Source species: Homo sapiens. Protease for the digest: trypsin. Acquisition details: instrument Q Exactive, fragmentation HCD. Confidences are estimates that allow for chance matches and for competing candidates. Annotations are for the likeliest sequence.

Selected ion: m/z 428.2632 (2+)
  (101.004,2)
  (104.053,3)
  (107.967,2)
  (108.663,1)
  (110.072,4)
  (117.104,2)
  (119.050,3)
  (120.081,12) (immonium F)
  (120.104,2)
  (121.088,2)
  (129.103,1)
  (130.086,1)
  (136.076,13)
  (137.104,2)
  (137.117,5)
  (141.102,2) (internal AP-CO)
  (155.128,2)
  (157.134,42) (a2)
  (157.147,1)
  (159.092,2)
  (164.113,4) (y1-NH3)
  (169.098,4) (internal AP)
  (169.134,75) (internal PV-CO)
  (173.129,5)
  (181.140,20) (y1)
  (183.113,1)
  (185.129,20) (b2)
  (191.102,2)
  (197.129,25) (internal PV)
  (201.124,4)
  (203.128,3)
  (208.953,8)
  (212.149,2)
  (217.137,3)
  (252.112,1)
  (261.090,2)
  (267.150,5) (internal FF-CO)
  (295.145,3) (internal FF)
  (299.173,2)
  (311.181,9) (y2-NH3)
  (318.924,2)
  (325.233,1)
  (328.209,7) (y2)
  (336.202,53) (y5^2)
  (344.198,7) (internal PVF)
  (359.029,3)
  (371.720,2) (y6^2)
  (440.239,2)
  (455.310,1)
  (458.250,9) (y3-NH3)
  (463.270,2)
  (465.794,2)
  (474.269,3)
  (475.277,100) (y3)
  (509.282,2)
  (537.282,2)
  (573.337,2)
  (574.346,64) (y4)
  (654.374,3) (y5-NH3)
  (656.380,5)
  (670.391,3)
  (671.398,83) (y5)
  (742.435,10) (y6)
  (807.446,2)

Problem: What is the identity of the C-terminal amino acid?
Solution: Arginine, written R.

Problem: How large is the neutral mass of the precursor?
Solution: 854.512 Da, the result of (m/z minus 1.00728) times 2.

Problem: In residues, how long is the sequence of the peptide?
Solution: Its length is 7 residues.

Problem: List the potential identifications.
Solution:
#1 IAPVFFR[+6.0201] (prob. 99%)

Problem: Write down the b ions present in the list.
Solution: b2.

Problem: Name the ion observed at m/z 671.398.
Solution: m/z 671.398 = y5; the last 5 residues (PVFFR), charge 1+.

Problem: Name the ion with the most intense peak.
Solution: For m/z 475.277, the assignment is y3: the last 3 residues (FFR), charge 1+.